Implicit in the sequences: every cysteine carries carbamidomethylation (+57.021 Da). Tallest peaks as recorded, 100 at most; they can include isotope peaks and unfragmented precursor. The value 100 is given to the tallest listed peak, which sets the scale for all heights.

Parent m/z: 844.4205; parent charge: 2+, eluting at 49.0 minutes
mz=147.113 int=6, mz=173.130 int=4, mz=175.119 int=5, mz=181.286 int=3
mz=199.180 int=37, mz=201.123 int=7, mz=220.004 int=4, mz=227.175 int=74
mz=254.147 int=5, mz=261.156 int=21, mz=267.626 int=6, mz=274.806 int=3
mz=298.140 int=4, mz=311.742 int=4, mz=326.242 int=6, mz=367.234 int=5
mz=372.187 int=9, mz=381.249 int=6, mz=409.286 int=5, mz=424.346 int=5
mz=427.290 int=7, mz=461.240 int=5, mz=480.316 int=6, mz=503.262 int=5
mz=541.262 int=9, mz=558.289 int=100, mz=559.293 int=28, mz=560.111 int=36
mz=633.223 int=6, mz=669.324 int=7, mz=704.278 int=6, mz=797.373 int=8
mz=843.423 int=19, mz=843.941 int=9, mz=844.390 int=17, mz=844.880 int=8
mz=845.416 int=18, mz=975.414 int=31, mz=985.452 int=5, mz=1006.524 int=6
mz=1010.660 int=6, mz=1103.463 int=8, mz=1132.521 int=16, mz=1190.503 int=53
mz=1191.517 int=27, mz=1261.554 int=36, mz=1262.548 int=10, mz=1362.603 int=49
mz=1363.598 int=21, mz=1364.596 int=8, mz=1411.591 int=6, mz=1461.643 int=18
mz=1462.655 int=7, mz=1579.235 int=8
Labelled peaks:
y1 +K 147.113
y2 +N 261.156
y4 +AE 461.240
y5 +P 558.289
y8 +CQ(+0.98)Q 975.414
y9 +Q 1103.463
y10 +S 1190.503
y11 +A 1261.554
y12 +T 1362.603
y13 +V 1461.643
b2 +LL 227.175
b3 +V 326.242
b4 +T 427.290
y3-H2O 372.187
y5-NH3 541.262
y6-NH3 669.324
y7-H2O 797.373
b4-H2O 409.286
b5-H2O 480.316
b9-NH3 985.452
a2 199.180
internal-VT-CO 173.130
internal-VT 201.123
internal-PAE 298.140
y5 iso1 559.293
y11 iso1 1262.548
y12 iso1 1363.598
y12 iso2 1364.596
y13 iso1 1462.655
Sequence: LLVTASQCQ(+0.98)QPAENK
Est. probability: 0.55
Competing matches: LLVTASQCQQ(+0.98)PAENK [0.40]
Too few site-determining ions to place the modification firmly.
Protein match: Adenylyl cyclase-associated protein 1 (CAP1, Q01518) | Residues: 86-100 | Species: Homo sapiens | Observed mass: 1686.826 Da

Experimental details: The analysed material came from Homo sapiens. The sample: strain: NB4; material: cells; medium: RPMI-1640; method: label-free nanoLC-MS/MS, Q Exactive, Top10 HCD. How were the ions fragmented? By HCD.